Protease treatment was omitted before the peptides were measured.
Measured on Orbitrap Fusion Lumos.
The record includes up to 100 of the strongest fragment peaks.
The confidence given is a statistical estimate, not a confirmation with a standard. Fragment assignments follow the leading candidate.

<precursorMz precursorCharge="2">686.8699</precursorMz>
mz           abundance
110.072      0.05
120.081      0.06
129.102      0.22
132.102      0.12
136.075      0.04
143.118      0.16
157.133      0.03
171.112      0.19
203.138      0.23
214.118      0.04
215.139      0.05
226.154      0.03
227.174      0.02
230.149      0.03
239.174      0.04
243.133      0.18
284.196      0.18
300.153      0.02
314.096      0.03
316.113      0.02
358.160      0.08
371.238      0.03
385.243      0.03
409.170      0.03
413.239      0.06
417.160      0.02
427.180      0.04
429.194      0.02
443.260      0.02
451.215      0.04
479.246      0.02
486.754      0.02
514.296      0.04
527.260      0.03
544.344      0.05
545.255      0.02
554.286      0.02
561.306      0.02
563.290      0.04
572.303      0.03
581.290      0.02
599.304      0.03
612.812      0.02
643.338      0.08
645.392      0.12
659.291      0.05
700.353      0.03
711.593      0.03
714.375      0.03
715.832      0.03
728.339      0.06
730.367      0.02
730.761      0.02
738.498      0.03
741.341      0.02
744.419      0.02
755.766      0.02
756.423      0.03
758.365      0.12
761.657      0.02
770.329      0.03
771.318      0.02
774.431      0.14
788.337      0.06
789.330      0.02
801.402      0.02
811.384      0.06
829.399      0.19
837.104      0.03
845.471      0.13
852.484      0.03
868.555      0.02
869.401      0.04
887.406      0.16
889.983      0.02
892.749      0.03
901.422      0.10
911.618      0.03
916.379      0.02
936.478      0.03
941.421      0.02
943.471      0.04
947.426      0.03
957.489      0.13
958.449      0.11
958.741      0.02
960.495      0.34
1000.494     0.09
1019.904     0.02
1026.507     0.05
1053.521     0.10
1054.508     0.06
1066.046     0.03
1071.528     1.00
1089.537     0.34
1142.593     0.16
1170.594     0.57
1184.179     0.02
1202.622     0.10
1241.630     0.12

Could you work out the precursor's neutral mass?
It comes to 1371.725 Da, via (m/z − 1.00728) × 2.

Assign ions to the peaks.
1071.528 [b10]; 1170.594 [b11]; 960.495 [y9]; 1089.537 [y10]; 203.138 [y2]; 829.399 [b8]; 171.112 [b2]; 284.196 [b3]; 243.133 [LE internal]; 143.118 [a2]; 774.431 [y7]; 845.471 [y8]; 957.489 [b9]; 132.102 [y1]; 645.392 [y6]; 1241.630 [b12]; 1053.521 [b10-H2O]; 1202.622 [y11]; 358.160 [LED internal]; 728.339 [b7]; 1054.508 [b10-NH3]; 811.384 [b8-H2O]; 413.239 [b4]; 544.344 [y5]; 215.139 [LE-CO internal]; 214.118 [NV internal]; 943.471 [y9-NH3]; 700.353 [a7]; 527.260 [b10-H2O²⁺]; 756.423 [y7-H2O]; 230.149 [TK internal]; 599.304 [b6]; 385.243 [a4]; 479.246 [b9²⁺]; 316.113 [EDA internal]; 227.174 [LL internal]; 581.290 [b6-H2O]; 443.260 [TKNV internal]; 417.160 [DAET internal]; 429.194 [LEDA internal]; 612.812 [b12-NH3²⁺]

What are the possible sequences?
GLLEDAETKNVAL - near certain

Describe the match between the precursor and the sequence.
Calc. m/z 686.8696, error +0.5 ppm.

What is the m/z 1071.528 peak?
Identity of m/z 1071.528: b10 - the first 10 residues (GLLEDAETKN), charge 1+.

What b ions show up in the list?
b2, b3, b4, b6, b7, b8, b9, b10, b11 and b12.